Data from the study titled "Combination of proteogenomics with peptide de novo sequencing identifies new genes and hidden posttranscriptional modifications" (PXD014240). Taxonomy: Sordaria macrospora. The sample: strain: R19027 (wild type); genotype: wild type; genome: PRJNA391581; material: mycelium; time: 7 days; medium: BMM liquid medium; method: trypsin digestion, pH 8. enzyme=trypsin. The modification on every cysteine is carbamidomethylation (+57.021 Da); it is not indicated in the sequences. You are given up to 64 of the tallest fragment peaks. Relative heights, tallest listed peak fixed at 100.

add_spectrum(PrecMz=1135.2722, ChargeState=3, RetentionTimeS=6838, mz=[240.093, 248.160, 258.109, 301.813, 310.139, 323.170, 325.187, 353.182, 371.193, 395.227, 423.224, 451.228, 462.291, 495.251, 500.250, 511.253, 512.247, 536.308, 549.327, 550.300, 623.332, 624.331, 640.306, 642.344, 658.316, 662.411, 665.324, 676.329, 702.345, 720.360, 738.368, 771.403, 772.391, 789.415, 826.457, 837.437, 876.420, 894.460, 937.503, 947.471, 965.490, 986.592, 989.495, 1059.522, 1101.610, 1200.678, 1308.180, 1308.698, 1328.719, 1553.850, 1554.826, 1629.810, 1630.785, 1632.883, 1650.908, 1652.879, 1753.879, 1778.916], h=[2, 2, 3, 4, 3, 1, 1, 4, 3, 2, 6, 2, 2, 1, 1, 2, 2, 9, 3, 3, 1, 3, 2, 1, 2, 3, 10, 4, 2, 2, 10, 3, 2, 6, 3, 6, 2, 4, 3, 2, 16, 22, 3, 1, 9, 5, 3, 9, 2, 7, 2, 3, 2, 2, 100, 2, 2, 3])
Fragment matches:
240.093	b2-18
248.160	y2
258.109	b2
310.139	int(PPD)
323.170	int(PPQ)
325.187	int(PNI)
353.182	b3-18
371.193	b3
423.224	int(LPPD)
451.228	int(PPQQ)
462.291	y4
500.250	b4-18
536.308	int(PPDII)
549.327	y5
550.300	int(PPQQV)
658.316	b6-18
662.411	y6
665.324	int(PPQQVD)
676.329	b6
771.403	b7-18
772.391	b7-17
789.415	b7
986.592	y9
1101.610	y10
1200.678	y11
1308.180	y25^2
1328.719	y12
1553.850	y14
1632.883	y15-18
1650.908	y15
1753.879	b17
Interpretation: EQLFSALPPDIISDVGAPPQQVDPNILSTLTK (prob. 0.90)
PTMs: none
Formula: C153H247N37O50
Calculated monoisotopic mass: 3402.7923 Da
Error: +0.7 ppm
From protein: PAN2-PAN3 deadenylation complex catalytic subunit PAN2 (PAN2, A0A8S8ZP52)